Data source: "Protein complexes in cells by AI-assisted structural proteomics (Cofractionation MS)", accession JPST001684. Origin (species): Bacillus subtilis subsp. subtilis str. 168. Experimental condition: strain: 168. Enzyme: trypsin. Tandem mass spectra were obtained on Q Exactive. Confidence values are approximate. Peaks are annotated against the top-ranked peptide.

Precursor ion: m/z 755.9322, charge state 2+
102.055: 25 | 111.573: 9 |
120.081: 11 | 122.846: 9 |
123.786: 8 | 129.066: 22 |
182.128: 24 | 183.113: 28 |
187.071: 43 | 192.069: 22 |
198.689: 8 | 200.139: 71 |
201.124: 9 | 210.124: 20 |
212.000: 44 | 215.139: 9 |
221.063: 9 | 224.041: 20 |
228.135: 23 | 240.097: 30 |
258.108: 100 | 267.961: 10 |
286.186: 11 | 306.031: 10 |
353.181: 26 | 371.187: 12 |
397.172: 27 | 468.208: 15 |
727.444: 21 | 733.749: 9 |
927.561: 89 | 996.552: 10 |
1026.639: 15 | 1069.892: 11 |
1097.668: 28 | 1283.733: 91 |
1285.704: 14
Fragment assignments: 286.19 -> y2 +PR(me), 727.44 -> y6, 927.56 -> y8 +SI, 1026.64 -> y9 +V, 1097.67 -> y10 +A, 1283.73 -> y12 +GE, 228.14 -> b2 +QV, 210.12 -> b2-H2O, 397.17 -> b4-NH3, 468.21 -> b5-NH3, 200.14 -> a2, 183.11 -> int SI-H2O, 187.07 -> int GE, 201.12 -> int SI, 215.14 -> int LT, 240.10 -> int GEA-H2O, 258.11 -> int GEA, 102.06 -> imm E
Sequence: QVGEAVSILNLTPR(me)
How sure: low, 40%
Precursor neutral mass: 1509.850 Da